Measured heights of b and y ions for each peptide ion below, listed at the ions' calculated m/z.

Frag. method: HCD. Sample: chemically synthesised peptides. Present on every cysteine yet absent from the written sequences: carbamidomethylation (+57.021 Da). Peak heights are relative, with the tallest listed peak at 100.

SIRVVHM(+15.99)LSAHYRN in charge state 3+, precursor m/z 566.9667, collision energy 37
133.061: 63 = y1
201.123: 10 = b2
289.162: 27 = y2
295.146: 14 = y4^2+
346.714: 100 = b6^2+
357.224: 16 = b3
420.231: 43 = b7^2+
452.225: 19 = y3
456.293: 10 = b4
555.361: 59 = b5
589.284: 28 = y4
660.321: 34 = y5
692.420: 56 = b6
747.353: 60 = y6
860.437: 32 = y7

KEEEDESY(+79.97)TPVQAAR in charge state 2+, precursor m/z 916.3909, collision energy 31
175.119: 23 = y1
246.156: 13 = y2
258.145: 12 = b2
317.193: 34 = y3
387.187: 19 = b3
445.252: 39 = y4
516.230: 18 = b4
544.320: 4 = y5
631.257: 36 = b5
641.373: 100 = y6
742.421: 35 = y7
760.300: 19 = b6
852.343: 4 = y14^2+
985.450: 28 = y8
1072.482: 58 = y9
1090.361: 7 = b8
1191.409: 19 = b9
1201.525: 20 = y10
1316.552: 41 = y11
1387.530: 5 = b11
1445.594: 15 = y12
1574.637: 13 = y13
1703.680: 6 = y14

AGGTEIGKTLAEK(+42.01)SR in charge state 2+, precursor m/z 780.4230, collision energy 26
175.119: 2 = y1
186.087: 2 = b3
262.151: 3 = y2
287.135: 4 = b4
416.178: 19 = b5
432.257: 11 = y3
529.262: 16 = b6
561.299: 11 = y4
572.838: 13 = y10^2+
586.283: 3 = b7
632.336: 21 = y5
637.359: 13 = y11^2+
687.883: 9 = y12^2+
714.378: 5 = b8
716.394: 17 = y13^2+
744.904: 10 = y14^2+
745.420: 25 = y6
815.426: 12 = b9
846.468: 55 = y7
928.510: 8 = b10
974.563: 18 = y8
999.547: 5 = b11
1031.584: 100 = y9
1128.589: 5 = b12
1144.668: 30 = y10
1273.711: 8 = y11

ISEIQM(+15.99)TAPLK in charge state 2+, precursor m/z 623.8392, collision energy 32
147.113: 22 = y1
201.123: 33 = b2
260.197: 9 = y2
330.166: 42 = b3
357.250: 100 = y3
402.718: 9 = y7^2+
428.287: 28 = y4
443.250: 5 = b4
459.260: 12 = y8^2+
529.334: 23 = y5
567.297: 3 = y10^2+
571.309: 2 = b5
676.370: 31 = y6
804.428: 42 = y7
890.429: 1 = b8
917.512: 28 = y8
1046.555: 20 = y9
1133.587: 34 = y10

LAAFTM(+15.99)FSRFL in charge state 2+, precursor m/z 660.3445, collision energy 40
132.102: 11 = y1
185.128: 100 = b2
256.166: 28 = b3
279.170: 5 = y2
435.271: 8 = y3
459.231: 2 = y7^2+
522.303: 19 = y4
669.372: 37 = y5
816.407: 12 = y6
917.455: 14 = y7
1064.523: 6 = y8
1135.560: 6 = y9

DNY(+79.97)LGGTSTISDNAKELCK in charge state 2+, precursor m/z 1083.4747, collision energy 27
147.113: 8 = y1
230.077: 14 = b2
307.143: 38 = y2
420.228: 26 = y3
473.107: 100 = b3
549.270: 27 = y4
586.191: 34 = b4
643.212: 13 = b5
677.365: 18 = y5
683.338: 3 = y12^2+
700.234: 8 = b6
748.402: 13 = y6
762.372: 7 = y14^2+
790.883: 25 = y15^2+
801.281: 14 = b7
847.425: 20 = y16^2+
862.445: 36 = y7
888.313: 5 = b8
968.940: 21 = y17^2+
977.472: 17 = y8
1025.961: 61 = y18^2+
1064.504: 84 = y9
1102.445: 8 = b10
1177.588: 25 = y10
1278.636: 19 = y11
1304.504: 5 = b12
1365.668: 29 = y12
1466.716: 8 = y13
1523.737: 11 = y14
1580.758: 30 = y15
1693.843: 5 = y16

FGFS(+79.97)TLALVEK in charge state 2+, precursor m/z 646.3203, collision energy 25
147.113: 31 = y1
205.097: 54 = b2
276.155: 100 = y2
352.166: 33 = b3
375.224: 76 = y3
488.308: 57 = y4
519.164: 9 = b4
544.275: 65 = y9^2+
559.345: 87 = y5
572.786: 24 = y10^2+
672.429: 60 = y6
733.296: 8 = b6
773.477: 62 = y7
804.333: 13 = b7
917.417: 14 = b8
940.475: 69 = y8
1016.485: 15 = b9
1087.543: 13 = y9
1144.565: 48 = y10

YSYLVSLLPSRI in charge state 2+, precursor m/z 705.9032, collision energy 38
251.103: 38 = b2
288.203: 3 = y2
375.235: 2 = y3
414.166: 24 = b3
472.288: 78 = y4
527.250: 6 = b4
585.372: 40 = y5
698.456: 21 = y6
785.488: 100 = y7
884.556: 68 = y8
997.640: 22 = y9
1160.704: 8 = y10
1247.736: 5 = y11

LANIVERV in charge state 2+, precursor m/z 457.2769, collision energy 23
118.086: 8 = y1
185.128: 47 = b2
274.187: 4 = y2
299.171: 33 = b3
365.216: 11 = y6^2+
398.737: 5 = b7^2+
400.735: 4 = y7^2+
403.230: 20 = y3
412.255: 10 = b4
502.298: 88 = y4
511.324: 4 = b5
615.382: 28 = y5
729.425: 100 = y6
800.462: 34 = y7

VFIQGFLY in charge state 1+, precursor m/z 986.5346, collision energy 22
247.144: 13 = b2
295.165: 3 = y2
360.228: 11 = b3
442.234: 1 = y3
488.287: 24 = b4
499.255: 2 = y4
545.308: 24 = b5
627.314: 40 = y5
692.377: 100 = b6
740.398: 20 = y6
805.461: 90 = b7
887.466: 2 = y7